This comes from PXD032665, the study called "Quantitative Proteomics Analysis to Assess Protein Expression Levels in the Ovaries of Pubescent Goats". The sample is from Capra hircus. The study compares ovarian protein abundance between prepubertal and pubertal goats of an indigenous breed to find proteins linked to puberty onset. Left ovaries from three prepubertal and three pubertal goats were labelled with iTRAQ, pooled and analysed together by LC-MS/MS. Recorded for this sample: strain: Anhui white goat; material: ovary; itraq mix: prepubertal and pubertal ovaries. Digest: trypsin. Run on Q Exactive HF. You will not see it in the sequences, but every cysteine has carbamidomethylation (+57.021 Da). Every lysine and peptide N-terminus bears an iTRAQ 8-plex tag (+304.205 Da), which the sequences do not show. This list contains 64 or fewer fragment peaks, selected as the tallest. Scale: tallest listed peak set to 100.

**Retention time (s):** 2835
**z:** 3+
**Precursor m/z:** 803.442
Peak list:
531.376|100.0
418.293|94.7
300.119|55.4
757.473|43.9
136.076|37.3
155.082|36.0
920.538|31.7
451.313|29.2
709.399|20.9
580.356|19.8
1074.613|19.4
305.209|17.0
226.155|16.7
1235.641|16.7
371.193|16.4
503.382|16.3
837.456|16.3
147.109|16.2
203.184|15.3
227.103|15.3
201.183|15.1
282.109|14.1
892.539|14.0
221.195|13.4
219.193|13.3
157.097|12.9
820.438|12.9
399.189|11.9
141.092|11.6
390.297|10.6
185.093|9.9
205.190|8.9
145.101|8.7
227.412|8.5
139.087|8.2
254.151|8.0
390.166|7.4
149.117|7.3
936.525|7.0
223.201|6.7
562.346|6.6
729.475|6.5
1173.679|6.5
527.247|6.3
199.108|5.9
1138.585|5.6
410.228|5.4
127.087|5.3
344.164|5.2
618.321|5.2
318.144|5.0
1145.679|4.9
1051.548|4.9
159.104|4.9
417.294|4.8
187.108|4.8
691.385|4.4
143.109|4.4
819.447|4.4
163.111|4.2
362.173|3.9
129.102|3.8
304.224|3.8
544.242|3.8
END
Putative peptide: LLPEYPGVPSDVQEEK
Probability: 0.99
Modified residues: only the fixed ones
Chemical formula: C95[13C]14H174N24[15N]2O34
Share of listed intensity explained: 78%
Observed mass: 2407.304 Da
Order not fixed by the main ion series: P3-E4, P6-G7
Fragment assignments: internal PG-CO (127.087) | internal GV-CO (129.102) | imm. Y (136.076) | internal PG (155.082) | internal GV (157.097) | internal PS (185.093) | internal PE-CO (199.108) | internal PE (227.103) | internal PGV (254.151) | internal PSD-H2O (282.109) | internal PSD (300.119) | tag ion (305.209) | internal YPG (318.144) | internal PEY (390.166) | a1 (390.297) | y4-H2O²⁺ (410.228) | b1 (418.293) | y1 (451.313) | a2 (503.382) | internal PSDVQ (527.247) | b2 (531.376) | internal PEYPG (544.242) | y2-H2O (562.346) | y2 (580.356) | y8²⁺ (618.321) | y3-H2O (691.385) | y3 (709.399) | a4 (729.475) | b4 (757.473) | y4-H2O (819.447) | y4-NH3 (820.438) | y4 (837.456) | a5 (892.539) | b5 (920.538) | y5 (936.525) | y6 (1051.548) | b7 (1074.613) | y7 (1138.585) | a8 (1145.679) | b8 (1173.679) | y8 (1235.641)